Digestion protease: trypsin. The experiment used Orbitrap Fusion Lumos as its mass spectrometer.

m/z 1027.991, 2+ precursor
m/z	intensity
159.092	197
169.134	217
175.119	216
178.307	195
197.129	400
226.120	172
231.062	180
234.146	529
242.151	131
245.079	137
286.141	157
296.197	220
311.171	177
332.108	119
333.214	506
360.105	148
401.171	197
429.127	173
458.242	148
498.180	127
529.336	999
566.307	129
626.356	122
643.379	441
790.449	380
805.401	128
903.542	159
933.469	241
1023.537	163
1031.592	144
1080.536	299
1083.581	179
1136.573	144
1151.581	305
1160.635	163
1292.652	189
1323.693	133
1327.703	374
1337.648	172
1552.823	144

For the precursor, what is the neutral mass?
Take the m/z, subtract 1.00728, multiply what remains by 2, and you get 2053.967 Da.

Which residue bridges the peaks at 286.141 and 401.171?
The separation is 115.030, consistent with aspartate (D) at residue mass 115.027.

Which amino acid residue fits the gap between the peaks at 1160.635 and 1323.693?
Between the peaks lies a gap of 163.058, matching tyrosine (Y), for which the residue mass is 163.063.

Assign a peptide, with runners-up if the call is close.
DGIDDESYEQIFNPVVSK
Match probability: 0.90

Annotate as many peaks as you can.
ion	m/z
int(PV-CO)	169.13
int(PV)	197.13
int(DD)	231.06
y2	234.15
int(QI)	242.15
int(DE)	245.08
b3	286.14
int(PVV)	296.20
int(NPV)	311.17
int(DES)	332.11
y3	333.21
int(DDE)	360.11
b4	401.17
int(FNPV)	458.24
b5-H2O	498.18
y5	529.34
y6-NH3	626.36
y6	643.38
y7	790.45
y8	903.54
y9	1031.59
y10	1160.64
y11	1323.69